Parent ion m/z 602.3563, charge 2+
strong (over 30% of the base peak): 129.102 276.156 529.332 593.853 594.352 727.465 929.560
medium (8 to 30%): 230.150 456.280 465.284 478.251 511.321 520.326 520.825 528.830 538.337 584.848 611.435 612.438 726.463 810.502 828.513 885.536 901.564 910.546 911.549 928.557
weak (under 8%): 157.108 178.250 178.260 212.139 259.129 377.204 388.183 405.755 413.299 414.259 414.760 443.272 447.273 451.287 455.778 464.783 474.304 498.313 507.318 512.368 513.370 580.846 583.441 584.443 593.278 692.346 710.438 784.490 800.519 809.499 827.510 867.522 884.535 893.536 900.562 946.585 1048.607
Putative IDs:
* RKKVVDTTKE (prob. 0.99)
PTMs: none
Calculated monoisotopic mass: 1202.6983 Da
Mass error: -0.2 ppm
Share of listed intensity explained: 21%
Cleavages seen: 7 of 9
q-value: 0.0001
Organism: Homo sapiens
Precursor neutral mass: 1202.698 Da
Residues whose order the peaks leave open: R1-K3
Ion assignments: y2-17 = 259.129 | y2 = 276.156 | y3 = 377.204 | b3 = 413.299 | b7^2 = 414.259 | b8-18^2 = 455.778 | b8^2 = 464.783 | y4 = 478.251 | b4 = 512.368 | b9^2 = 528.830 | a5 = 583.441 | y5 = 593.278 | b5 = 611.435 | y6 = 692.346 | b6 = 726.463 | b7-18 = 809.499 | b7 = 827.510 | a8 = 900.562 | b8-18 = 910.546 | b8 = 928.557

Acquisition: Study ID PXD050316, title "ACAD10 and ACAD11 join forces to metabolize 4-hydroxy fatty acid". Organism of origin: Homo sapiens. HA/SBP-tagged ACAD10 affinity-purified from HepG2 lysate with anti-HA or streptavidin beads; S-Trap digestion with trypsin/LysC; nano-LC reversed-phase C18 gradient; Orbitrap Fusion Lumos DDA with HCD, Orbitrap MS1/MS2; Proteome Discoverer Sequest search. Experimental condition: material: cell lysate affinity pull-down; extract: anti-HA pull-down. Spectra were recorded on Orbitrap Fusion Lumos using HCD fragmentation.